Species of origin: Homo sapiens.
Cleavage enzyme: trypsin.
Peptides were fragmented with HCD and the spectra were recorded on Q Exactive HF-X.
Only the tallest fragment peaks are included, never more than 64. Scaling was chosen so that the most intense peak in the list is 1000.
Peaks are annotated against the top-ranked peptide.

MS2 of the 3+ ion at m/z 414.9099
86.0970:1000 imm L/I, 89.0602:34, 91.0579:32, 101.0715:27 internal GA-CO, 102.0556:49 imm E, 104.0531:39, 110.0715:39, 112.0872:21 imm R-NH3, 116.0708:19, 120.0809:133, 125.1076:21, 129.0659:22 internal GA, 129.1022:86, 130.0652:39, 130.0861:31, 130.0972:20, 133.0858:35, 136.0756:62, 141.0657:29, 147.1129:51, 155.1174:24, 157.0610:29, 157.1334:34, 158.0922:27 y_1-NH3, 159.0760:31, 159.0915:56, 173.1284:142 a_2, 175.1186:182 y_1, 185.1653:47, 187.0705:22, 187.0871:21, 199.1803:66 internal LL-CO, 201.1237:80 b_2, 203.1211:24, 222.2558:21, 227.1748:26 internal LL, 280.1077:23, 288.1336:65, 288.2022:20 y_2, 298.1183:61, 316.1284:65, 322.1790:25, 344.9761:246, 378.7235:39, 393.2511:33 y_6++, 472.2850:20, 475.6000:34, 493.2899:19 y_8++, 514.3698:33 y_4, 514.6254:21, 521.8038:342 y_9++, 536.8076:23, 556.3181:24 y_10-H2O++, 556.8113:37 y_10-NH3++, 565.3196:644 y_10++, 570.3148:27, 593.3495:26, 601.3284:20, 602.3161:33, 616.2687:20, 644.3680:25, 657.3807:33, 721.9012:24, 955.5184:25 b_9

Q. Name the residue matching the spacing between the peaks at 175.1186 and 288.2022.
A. Difference 113.0836, in line with leucine or isoleucine (L/I) (residue mass 113.0841).

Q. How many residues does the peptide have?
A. It has 11 residues.

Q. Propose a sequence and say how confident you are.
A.
#1 LSGAERDLLLR (99%)

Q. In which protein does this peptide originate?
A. Kelch repeat and BTB domain-containing protein 11 (KBTBD11, O94819), residues 276 to 286.